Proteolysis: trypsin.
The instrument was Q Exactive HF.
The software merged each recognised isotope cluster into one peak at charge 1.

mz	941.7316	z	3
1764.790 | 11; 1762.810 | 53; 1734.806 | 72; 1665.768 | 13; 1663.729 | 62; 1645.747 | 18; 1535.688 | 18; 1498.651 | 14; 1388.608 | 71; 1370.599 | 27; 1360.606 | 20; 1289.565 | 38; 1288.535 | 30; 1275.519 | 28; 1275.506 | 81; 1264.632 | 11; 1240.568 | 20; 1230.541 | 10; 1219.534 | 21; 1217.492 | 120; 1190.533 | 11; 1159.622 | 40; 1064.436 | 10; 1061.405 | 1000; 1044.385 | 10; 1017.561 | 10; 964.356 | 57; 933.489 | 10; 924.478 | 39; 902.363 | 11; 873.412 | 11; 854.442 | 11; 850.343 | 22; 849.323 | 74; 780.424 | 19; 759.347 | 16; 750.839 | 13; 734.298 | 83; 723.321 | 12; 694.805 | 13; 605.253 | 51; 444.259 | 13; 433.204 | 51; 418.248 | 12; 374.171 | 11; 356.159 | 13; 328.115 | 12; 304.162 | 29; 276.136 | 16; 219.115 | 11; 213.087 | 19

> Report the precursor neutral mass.
Neutral mass = 3 × (m/z − 1.00728) = 2822.173 Da.

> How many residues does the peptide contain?
Residues: 27.

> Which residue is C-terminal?
Arginine, symbol R.

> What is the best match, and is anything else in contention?
GTSGAAEGEREDDLFAGVPDDEGDEER - 0.99

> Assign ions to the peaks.
y9 1061.405 | y11 1217.492 | y6 734.298 | b13 1275.506 | y7 849.323 | a18 1734.806 | b14 1388.608 | b17 1663.729 | y8 964.356 | b18 1762.810 | y5 605.253 | y3 433.204 | y24++ 1289.565 | y12 1288.535 | y2 304.162 | b14-H2O 1370.599 | a14 1360.606 | PD internal 213.087 | b15 1535.688 | b17-H2O 1645.747 | FAG internal 276.136 | b15-H2O++ 759.347 | b5-H2O 356.159 | b14++ 694.805 | PDD internal 328.115 | FA internal 219.115 | b5 374.171 | y9-NH3 1044.385

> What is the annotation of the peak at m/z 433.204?
The signal at m/z 433.204 corresponds to y3, namely the last 3 residues (EER), charge 1+.

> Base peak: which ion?
The ion y9 accounts for m/z 1061.405: the last 9 residues (PDDEGDEER), charge 1+.